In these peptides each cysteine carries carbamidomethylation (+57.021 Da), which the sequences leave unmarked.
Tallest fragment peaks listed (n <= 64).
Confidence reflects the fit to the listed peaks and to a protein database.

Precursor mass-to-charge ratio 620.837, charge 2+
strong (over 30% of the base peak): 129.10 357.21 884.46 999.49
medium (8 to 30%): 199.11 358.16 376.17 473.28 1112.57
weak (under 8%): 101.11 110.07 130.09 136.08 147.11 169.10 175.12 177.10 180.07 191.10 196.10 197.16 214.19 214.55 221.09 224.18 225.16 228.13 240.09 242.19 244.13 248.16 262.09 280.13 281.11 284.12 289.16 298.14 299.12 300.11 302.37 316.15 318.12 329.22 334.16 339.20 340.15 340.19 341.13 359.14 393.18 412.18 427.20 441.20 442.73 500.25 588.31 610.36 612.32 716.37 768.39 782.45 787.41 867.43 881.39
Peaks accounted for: 175.12 = y1 | 289.16 = y2 | 473.28 = y4 | 588.31 = y5 | 716.37 = y6 | 787.41 = y7 | 884.46 = y8 | 442.73 = y8(2+) | 999.49 = y9 | 500.25 = y9(2+) | 1112.57 = y10 | 242.19 = b2 | 357.21 = b3 | 768.39 = b7 | 867.43 = y8-NH3 | 224.18 = b2-H2O | 225.16 = b2-NH3 | 339.20 = b3-H2O | 340.19 = b3-NH3 | 101.11 = a1 | 214.19 = a2 | 329.22 = a3 | 612.32 = precursor-NH3(2+) | 169.10 = internal-PA | 228.13 = internal-IN | 284.12 = internal-DPA | 412.18 = internal-DPAQ
Top candidate: KIDPAQDAINR
Assignment confidence: high
Modifications: none
Molecular formula: C52H89N17O18
Intensity explained: 58%
Cleavages seen: 9 of 10
Species: Legionella pneumophila
Neutral mass: 1239.659 Da
Termini: one end was not made by the enzyme
Order not fixed by the main ion series: A8-I9

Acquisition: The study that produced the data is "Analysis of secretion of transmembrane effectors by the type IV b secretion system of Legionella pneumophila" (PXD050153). Species sampled: Legionella pneumophila. The digestion used trypsin. Peptides were fragmented with HCD and the spectra were recorded on Q Exactive.